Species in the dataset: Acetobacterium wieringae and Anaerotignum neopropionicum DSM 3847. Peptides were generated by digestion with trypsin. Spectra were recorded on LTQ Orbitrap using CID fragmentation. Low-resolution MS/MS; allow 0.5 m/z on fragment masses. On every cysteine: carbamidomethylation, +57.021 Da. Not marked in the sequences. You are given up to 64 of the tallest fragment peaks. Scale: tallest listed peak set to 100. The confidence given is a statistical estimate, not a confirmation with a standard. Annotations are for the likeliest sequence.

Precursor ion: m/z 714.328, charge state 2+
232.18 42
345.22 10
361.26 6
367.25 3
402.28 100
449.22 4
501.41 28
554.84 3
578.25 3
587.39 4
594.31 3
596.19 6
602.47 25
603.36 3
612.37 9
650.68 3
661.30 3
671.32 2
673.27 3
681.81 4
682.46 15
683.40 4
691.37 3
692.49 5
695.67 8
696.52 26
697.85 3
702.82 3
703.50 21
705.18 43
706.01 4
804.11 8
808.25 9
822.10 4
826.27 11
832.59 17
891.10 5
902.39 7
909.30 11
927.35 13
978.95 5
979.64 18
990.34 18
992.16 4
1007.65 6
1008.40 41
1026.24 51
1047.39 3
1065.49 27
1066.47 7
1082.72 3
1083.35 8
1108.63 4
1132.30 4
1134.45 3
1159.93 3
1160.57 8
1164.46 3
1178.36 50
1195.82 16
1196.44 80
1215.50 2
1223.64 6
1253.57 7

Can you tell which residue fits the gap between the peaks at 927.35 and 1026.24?
The two peaks differ by 98.89; this matches valine (V), residue mass 99.07.

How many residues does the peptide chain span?
It contains 13 residues.

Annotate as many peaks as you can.
232.18  y2
345.22  y3
402.28  y4
449.22  b4
501.41  y5
554.84  y10++
578.25  b5-H2O
596.19  b5
602.47  y6
603.36  y6 M+1
612.37  y11++
703.50  y7
705.18  precursor-H2O++
808.25  b7-H2O
826.27  b7
832.59  y8
909.30  b8-H2O
927.35  b8
979.64  y9
1008.40  b9-H2O
1026.24  b9
1065.49  b10-H2O
1066.47  b10-H2O M+1
1083.35  b10
1108.63  y10
1196.44  b11
1223.64  y11
1253.57  b12

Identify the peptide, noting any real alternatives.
{"GFDEM(ox)ETTVGIGR": "confident"}

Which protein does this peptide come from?
Propanediol dehydratase large subunit (pduC, A0A1F2PG46, Acetobacterium wieringae), residues 165 to 177.